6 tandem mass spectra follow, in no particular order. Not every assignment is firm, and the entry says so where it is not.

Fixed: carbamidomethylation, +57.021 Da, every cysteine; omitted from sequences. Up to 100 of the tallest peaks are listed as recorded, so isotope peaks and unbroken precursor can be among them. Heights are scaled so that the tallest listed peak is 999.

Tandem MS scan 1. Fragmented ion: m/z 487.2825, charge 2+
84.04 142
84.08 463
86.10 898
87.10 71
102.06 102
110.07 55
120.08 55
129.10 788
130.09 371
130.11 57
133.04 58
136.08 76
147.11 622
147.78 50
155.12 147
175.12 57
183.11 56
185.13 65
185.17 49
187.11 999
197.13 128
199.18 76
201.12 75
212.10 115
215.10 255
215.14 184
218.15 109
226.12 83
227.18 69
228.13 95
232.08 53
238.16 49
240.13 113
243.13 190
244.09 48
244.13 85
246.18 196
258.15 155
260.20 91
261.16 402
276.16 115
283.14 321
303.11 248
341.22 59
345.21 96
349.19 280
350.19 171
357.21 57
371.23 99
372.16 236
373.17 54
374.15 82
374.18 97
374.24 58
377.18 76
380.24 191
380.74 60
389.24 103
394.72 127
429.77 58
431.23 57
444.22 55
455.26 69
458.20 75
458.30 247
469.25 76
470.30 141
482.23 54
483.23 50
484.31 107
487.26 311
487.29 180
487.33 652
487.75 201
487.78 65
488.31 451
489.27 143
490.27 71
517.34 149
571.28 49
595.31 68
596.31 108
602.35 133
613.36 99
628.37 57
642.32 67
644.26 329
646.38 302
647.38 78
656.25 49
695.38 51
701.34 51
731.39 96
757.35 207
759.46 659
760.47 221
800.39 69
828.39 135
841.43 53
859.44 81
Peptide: VDLGTN[+0.9840]LIK, probability 99%
Modified residues: deamidation on N6
Formula: C43H76N10O15
Theoretical neutral mass: 972.5492 Da
Assigned peaks: 84.08 immonium K-NH3 | 86.10 immonium L/I | 87.10 immonium L/I isotope | 129.10 y1-H2O | 130.09 y1-NH3 | 130.11 y1-H2O isotope | 147.11 y1 | 187.11 a2 | 215.10 b2 | 260.20 y2 | 371.23 y7-H2O++ | 380.24 y7++ | 380.74 y7++ isotope | 470.30 y4-H2O | 487.29 p++ | 487.78 p++ isotope | 628.37 y6-H2O | 646.38 y6 | 647.38 y6 isotope | 759.46 y7 | 760.47 y7 isotope

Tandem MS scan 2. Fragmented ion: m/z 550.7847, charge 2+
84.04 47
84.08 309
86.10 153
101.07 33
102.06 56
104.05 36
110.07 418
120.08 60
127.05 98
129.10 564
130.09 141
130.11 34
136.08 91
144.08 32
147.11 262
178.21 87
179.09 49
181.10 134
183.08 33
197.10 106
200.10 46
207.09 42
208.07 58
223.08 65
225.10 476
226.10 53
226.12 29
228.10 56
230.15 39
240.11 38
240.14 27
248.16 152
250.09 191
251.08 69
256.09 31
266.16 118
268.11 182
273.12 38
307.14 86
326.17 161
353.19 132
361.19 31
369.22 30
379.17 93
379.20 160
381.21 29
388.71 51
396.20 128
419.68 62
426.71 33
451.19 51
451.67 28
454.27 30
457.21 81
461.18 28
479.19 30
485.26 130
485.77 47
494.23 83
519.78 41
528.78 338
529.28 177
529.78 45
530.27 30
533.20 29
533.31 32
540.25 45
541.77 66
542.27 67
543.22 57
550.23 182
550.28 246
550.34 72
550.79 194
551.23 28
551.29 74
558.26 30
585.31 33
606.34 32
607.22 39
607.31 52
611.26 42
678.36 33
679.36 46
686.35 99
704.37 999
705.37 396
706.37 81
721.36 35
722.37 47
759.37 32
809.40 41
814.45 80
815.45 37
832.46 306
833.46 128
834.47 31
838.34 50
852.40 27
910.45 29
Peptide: KTTYIN[+0.9840]FGR, probability 90%
Modified residues: deamidation on N6
Formula: C50H77N13O15
Theoretical neutral mass: 1099.5662 Da
Assigned peaks: 84.08 immonium K-NH3 | 86.10 immonium L/I | 120.08 immonium F | 136.08 immonium Y | 230.15 b2 | 361.19 y3-H2O | 379.20 y3 | 426.71 b7-NH3++ | 494.23 y4 | 541.77 p-H2O++ | 542.27 p-NH3++ | 550.79 p++ | 551.29 p++ isotope | 607.31 y5 | 704.37 b6-H2O | 705.37 b6-H2O isotope | 706.37 b6-H2O 2nd isotope | 722.37 b6 | 852.40 b7-NH3

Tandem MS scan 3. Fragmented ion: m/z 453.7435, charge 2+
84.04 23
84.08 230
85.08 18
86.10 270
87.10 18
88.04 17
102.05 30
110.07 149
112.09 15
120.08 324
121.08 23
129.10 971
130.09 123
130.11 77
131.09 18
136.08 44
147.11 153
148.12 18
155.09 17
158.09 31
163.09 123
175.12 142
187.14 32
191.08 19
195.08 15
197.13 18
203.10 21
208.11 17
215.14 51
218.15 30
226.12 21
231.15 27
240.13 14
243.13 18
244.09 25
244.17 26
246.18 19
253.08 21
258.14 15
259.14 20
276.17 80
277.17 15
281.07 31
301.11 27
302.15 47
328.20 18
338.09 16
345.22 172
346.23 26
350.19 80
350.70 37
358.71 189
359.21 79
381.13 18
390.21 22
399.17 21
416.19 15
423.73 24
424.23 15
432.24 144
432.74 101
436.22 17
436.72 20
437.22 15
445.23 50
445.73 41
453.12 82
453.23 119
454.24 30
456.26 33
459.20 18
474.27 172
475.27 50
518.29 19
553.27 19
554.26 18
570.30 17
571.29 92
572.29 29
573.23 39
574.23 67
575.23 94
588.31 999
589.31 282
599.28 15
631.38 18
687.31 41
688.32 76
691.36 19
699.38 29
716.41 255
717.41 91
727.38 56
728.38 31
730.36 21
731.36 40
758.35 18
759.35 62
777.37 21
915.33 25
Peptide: [+42.0106]-FKNEGIR isolated at M+1, probability 90%
Modified residues: acetylation on the N-terminus
Formula: C40H64N12O12
Theoretical neutral mass: 904.4767 Da
Assigned peaks: 84.04 immonium E-H2O | 84.08 immonium K-NH3 | 85.08 immonium K-NH3 isotope | 86.10 immonium L/I | 87.10 immonium L/I isotope | 102.05 immonium E | 112.09 immonium R-NH3 | 120.08 immonium F | 121.08 immonium F isotope | 158.09 y1-NH3 | 175.12 y1 | 244.09 int(NE) | 301.11 int(NEG) | 328.20 y3-NH3 | 345.22 y3 | 346.23 y3 isotope | 350.19 y6-NH3++ | 350.70 y6-NH3++ isotope | 358.71 y6++ | 359.21 y6++ isotope | 456.26 y4-H2O | 474.27 y4 | 475.27 y4 isotope | 570.30 y5-H2O | 571.29 y5-NH3 | 572.29 y5-NH3 isotope | 588.31 y5 | 589.31 y5 isotope | 699.38 y6-NH3 | 716.41 y6 | 717.41 y6 isotope

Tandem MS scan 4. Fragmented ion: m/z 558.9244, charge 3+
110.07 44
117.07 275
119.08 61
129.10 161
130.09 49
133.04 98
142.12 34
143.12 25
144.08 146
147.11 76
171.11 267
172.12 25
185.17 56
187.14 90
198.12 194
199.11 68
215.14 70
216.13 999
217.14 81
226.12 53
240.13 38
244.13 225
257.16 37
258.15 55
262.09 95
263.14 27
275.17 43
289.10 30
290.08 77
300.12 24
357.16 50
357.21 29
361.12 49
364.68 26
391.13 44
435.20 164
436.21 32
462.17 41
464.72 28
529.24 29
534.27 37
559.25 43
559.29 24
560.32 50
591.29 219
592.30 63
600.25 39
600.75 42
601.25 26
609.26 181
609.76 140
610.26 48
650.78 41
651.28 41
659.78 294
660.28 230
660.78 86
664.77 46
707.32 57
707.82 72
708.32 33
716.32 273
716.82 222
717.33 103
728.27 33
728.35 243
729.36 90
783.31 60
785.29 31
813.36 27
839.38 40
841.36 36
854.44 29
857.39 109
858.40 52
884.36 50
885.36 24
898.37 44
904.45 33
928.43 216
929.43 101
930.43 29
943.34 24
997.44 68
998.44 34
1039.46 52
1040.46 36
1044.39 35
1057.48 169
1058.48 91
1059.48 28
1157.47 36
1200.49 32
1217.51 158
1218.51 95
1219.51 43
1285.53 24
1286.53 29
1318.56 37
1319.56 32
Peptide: unknown

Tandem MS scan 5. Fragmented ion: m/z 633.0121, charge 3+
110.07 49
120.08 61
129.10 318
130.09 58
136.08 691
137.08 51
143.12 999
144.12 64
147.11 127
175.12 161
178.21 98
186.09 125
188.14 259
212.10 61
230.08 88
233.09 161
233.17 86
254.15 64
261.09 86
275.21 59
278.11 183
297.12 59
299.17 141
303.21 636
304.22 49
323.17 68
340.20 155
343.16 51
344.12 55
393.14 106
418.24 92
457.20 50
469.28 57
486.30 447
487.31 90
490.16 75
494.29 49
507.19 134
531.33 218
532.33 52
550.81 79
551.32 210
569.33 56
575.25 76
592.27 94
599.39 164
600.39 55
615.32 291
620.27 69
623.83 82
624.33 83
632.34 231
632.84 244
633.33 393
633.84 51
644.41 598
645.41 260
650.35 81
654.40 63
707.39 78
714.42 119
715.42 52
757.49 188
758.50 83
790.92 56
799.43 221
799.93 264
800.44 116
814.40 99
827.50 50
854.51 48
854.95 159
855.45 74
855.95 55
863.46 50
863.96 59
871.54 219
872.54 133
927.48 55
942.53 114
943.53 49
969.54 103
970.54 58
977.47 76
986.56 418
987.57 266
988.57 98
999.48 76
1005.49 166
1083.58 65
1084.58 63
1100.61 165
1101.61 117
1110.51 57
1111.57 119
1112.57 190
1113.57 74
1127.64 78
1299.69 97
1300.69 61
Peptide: LNLEKN[+0.9840]PTDLINIDRK, probability 85%
Modified residues: deamidation on N6
Formula: C82H141N23O28
Theoretical neutral mass: 1896.0316 Da
Assigned peaks: 129.10 y1-H2O | 130.09 y1-NH3 | 147.11 y1 | 303.21 y2 | 304.22 y2 isotope | 418.24 y3 | 531.33 y4 | 532.33 y4 isotope | 650.35 y11++ | 854.51 y7-NH3 | 871.54 y7 | 872.54 y7 isotope | 969.54 y8-NH3 | 970.54 y8-NH3 isotope | 986.56 y8 | 987.57 y8 isotope | 988.57 y8 2nd isotope | 1299.69 y11 | 1300.69 y11 isotope

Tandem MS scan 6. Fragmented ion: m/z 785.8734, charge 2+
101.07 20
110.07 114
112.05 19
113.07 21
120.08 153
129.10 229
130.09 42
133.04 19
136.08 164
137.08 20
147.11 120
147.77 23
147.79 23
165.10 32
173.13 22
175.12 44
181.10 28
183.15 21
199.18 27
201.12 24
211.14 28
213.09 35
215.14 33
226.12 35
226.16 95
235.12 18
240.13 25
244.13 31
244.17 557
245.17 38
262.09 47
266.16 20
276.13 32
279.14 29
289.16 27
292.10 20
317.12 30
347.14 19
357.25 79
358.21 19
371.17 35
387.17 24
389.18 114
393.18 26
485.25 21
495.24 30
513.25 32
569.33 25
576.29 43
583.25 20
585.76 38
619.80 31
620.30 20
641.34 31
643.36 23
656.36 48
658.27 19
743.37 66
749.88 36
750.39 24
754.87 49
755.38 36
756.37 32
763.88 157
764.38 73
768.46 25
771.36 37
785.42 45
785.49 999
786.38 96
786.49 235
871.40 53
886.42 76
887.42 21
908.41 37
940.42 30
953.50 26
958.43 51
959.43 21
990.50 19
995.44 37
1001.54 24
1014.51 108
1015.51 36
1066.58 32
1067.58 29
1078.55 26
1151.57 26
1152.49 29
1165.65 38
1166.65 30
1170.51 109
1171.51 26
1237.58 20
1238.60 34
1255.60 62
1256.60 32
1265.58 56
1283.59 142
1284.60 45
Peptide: no peptide assigned

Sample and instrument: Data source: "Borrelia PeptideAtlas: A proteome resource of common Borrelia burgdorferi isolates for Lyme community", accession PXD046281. The sample was prepared from Borreliella burgdorferi. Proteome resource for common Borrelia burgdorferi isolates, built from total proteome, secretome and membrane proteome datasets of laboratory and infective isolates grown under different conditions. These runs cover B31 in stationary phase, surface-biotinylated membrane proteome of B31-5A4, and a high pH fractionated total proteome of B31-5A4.